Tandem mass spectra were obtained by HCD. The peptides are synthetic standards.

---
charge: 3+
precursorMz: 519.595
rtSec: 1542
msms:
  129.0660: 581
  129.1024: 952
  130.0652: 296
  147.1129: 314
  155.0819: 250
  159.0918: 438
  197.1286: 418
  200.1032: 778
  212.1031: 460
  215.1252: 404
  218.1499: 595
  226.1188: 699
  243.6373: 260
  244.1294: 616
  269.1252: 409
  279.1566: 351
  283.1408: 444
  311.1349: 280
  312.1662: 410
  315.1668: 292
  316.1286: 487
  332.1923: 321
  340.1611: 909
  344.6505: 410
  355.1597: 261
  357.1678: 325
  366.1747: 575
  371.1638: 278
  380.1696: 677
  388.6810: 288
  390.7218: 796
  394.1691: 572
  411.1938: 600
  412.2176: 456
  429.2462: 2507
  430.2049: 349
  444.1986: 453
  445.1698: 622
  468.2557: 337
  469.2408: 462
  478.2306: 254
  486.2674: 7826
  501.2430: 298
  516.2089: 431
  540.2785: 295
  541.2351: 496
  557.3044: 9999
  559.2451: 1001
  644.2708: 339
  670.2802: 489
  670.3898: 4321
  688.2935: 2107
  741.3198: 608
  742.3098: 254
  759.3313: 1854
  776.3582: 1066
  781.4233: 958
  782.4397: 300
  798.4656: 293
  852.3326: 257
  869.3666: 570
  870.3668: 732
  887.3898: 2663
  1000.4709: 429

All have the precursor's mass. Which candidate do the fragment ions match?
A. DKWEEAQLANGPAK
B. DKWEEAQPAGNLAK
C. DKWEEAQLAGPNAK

Answer: C, DKWEEAQLAGPNAK.

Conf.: near certain, 99%
Explained peaks: y1 147.1129, y2 218.1499, y3 332.1923, y4 429.2462, y4^2 215.1252, y5 486.2674, y5^2 243.6373, y6 557.3044, y6^2 279.1566, y7 670.3898, b2 244.1294, b3 430.2049, b5 688.2935, b5^2 344.6505, b6 759.3313, b6^2 380.1696, b7 887.3898, b7^2 444.1986, b8 1000.4709, y1-H2O 129.1024, y3-NH3 315.1668, y4-NH3 412.2176, y5-NH3 469.2408, y6-NH3 540.2785, y8-NH3 781.4233, b2-H2O 226.1188, b4-H2O 541.2351, b5-H2O 670.2802, b6-H2O 741.3198, b6-NH3 742.3098, b6-H2O^2 371.1638, b7-NH3 870.3668, int(AG) 129.0660, int(GP) 155.0819, int(AQ) 200.1032, int(PN) 212.1031, int(GPN) 269.1252, int(PNA) 283.1408, int(WE) 316.1286, int(AGPN) 340.1611, int(WEE) 445.1698, int(WEEA) 516.2089, imm. W 159.0918